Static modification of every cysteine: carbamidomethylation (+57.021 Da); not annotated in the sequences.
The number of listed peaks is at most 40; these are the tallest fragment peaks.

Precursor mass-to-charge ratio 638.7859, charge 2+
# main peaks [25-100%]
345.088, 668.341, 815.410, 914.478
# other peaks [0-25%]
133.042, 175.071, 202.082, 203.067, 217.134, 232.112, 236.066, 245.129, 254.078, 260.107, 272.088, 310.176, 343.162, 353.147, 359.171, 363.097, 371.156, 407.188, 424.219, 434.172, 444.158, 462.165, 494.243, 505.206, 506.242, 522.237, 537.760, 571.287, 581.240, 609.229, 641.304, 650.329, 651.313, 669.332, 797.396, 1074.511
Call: DSCVFPFNYK
How sure: 99%
PTMs: only the fixed ones
Formula: C59H81N13O17S
Theoretical neutral mass: 1275.5594 Da
Mass error: -1.7 ppm
Bond coverage: 7 of 9
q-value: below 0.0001
Measured neutral mass: 1275.557 Da
Peak identities: 133.04 is imm. C(cam) | 175.07 is a2 | 203.07 is b2 | 217.13 is int(FP-CO) | 232.11 is int(CV-CO) | 245.13 is int(FP) | 260.11 is int(CV) | 310.18 is y2 | 345.09 is b3-H2O | 359.17 is int(PFN) | 363.10 is b3 | 424.22 is y3 | 434.17 is a4 | 444.16 is b4-H2O | 462.17 is b4 | 506.24 is int(FPFN) | 522.24 is int(PFNY) | 537.76 is y8^2 | 571.29 is y4 | 581.24 is a5 | 609.23 is b5 | 651.31 is y5-NH3 | 668.34 is y5 | 815.41 is y6 | 914.48 is y7 | 1074.51 is y8

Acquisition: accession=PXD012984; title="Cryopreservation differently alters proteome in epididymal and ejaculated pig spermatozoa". The sample was prepared from Sus scrofa domesticus. Sample details: material: spermatozoa. Protease used: trypsin. Instrument used: TripleTOF 5600.